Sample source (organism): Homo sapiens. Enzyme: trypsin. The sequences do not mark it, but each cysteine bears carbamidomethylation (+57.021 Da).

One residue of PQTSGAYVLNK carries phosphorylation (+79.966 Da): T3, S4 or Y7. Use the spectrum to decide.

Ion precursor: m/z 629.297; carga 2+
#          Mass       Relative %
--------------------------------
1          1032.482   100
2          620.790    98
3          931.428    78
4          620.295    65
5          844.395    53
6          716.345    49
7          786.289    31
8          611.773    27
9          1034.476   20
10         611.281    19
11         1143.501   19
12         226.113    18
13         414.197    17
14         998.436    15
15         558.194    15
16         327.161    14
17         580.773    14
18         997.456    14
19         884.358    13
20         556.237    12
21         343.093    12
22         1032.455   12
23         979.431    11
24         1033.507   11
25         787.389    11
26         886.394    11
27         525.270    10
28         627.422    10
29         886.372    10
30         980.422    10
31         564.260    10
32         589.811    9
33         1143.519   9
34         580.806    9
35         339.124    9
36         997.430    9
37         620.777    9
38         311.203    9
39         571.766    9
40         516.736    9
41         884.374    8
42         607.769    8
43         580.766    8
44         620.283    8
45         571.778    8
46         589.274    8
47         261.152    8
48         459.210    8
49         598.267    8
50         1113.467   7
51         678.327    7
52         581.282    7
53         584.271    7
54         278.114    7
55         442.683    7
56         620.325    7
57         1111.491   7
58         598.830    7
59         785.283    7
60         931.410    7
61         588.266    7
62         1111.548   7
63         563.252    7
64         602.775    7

It is Y7, and not S4, that fits b4+ at 414.197, y5+ at 716.345 and y7+ at 844.395. Compatible with y5+ at 716.345, y7+ at 844.395 and y8+ at 931.428: Y7. Not compatible: T3. The answer is Y7, corresponding to PQTSGAY(ph)VLNK.

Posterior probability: 99%
Identified fragments: 261.15 = y2+ | 716.35 = y5+ | 787.39 = y6+ | 844.40 = y7+ | 931.43 = y8+ | 1032.48 = y9+ | 516.74 = y9++ | 580.77 = y10++ | 327.16 = b3+ | 414.20 = b4+ | 785.28 = b7+ | 884.36 = b8+ | 997.43 = b9+ | 1111.49 = b10+ | 1143.50 = y10-NH3+ | 571.77 = y10-H2O++ | 979.43 = b9-H2O+ | 980.42 = b9-NH3+ | 620.30 = p-H2O++ | 620.79 = p-NH3++